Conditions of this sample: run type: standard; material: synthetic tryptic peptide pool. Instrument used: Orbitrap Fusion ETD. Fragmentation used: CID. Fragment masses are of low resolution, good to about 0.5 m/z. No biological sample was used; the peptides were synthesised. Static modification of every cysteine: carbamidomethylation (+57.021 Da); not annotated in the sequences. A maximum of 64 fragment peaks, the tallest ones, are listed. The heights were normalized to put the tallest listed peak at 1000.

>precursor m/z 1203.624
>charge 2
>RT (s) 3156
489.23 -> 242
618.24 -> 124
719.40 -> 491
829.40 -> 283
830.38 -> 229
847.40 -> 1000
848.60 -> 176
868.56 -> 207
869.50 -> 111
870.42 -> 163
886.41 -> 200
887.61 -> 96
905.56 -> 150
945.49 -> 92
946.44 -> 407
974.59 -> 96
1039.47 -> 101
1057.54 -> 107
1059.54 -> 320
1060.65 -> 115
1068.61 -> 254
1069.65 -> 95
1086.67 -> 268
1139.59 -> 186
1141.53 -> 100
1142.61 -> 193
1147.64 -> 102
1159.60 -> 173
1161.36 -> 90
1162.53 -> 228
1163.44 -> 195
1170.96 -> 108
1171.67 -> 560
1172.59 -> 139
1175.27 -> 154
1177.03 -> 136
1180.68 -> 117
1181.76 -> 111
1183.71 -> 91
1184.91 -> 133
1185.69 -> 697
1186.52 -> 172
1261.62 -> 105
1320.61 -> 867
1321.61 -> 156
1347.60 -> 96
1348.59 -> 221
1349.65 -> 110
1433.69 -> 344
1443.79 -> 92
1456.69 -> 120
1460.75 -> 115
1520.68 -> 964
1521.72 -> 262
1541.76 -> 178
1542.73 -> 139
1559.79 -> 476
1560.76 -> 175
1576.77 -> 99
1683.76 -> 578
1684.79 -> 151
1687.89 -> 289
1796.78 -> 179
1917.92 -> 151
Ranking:
1) GPLLTQLYSLNM[+15.9949]LVQTEGQER (0.99)
PTMs: oxidation on M12; Theoretical neutral mass: 2405.2261 Da; Share of listed intensity explained: 66%; Backbone bonds with an ion: 12 of 20; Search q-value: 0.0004; Order not fixed by the main ion series: P2-Q6, N11-M12, G18-R21
Fragment annotation:
* 489.23 = y4
* 618.24 = y5
* 719.40 = y6
* 829.40 = y7-H2O
* 847.40 = y7
* 848.60 = y7 isotope
* 868.56 = b8-H2O
* 886.41 = b8
* 887.61 = b8 isotope
* 945.49 = a9
* 946.44 = y8
* 1059.54 = y9
* 1060.65 = y9 isotope
* 1068.61 = b10-H2O
* 1069.65 = b10-H2O isotope
* 1086.67 = b10
* 1175.27 = y20²⁺
* 1183.71 = b11-NH3
* 1320.61 = y11
* 1321.61 = y11 isotope
* 1347.60 = b12
* 1433.69 = y12
* 1443.79 = b13-NH3
* 1460.75 = b13
* 1520.68 = y13
* 1521.72 = y13 isotope
* 1541.76 = b14-H2O
* 1542.73 = b14-H2O isotope
* 1559.79 = b14
* 1560.76 = b14 isotope
* 1683.76 = y14
* 1684.79 = y14 isotope
* 1687.89 = b15
* 1796.78 = y15
* 1917.92 = b17